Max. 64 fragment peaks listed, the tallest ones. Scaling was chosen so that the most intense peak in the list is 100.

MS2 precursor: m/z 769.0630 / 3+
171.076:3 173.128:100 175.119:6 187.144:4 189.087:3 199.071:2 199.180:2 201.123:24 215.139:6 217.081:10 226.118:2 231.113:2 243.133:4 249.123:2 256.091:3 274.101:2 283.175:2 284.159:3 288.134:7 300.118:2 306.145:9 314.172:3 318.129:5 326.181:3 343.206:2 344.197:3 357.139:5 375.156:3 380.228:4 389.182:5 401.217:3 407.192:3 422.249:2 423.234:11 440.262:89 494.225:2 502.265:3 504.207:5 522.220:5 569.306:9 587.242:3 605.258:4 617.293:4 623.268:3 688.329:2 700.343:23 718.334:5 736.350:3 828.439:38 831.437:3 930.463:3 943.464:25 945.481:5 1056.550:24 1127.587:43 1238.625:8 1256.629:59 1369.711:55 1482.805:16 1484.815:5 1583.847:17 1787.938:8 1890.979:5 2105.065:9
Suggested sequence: TVTDTGFTLLEALDKMEPPAR (confidence 0.99)
Modifications: none | Explained intensity: 88% | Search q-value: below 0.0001 | Order not shown by the fragments: T1-V2, T3-T5, G6-F7, P19-A20
Ion assignments: y1 +R 175.119; y3 +PA 343.206; y4 +P 440.262; y5 +E 569.306; y6 +M 700.343; y7 +K 828.439; y8 +D 943.464; y9 +L 1056.550; y10 +A 1127.587; y11 +E 1256.629; y12 +L 1369.711; y13 +L 1482.805; y14 +T 1583.847; y16 +GF 1787.938; y19 +TDT 2105.065; b2 +TV 201.123; y3-NH3 326.181; y4-H2O 422.249; y4-NH3 423.234; y11-H2O 1238.625; b3-H2O 284.159; a2 173.128; int(TL-CO) 187.144; int(TD-CO) 189.087; int(TD-H2O) 199.071; int(TL) 215.139; int(TD) 217.081; int(FT-H2O) 231.113; int(LE) 243.133; int(FT) 249.123; int(DTG-H2O) 256.091; int(DTG) 274.101; int(TGF-H2O) 288.134; int(TDT-H2O) 300.118; int(TGF) 306.145; int(LEA) 314.172; int(TDT) 318.129; int(KME) 389.182; int(TGFT) 407.192

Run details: The sample is from Schistosoma mansoni. Conditions of this sample: material: male head; time: adult, 45 days after mouse infection; sex: male. Proteins were proteolysed with trypsin.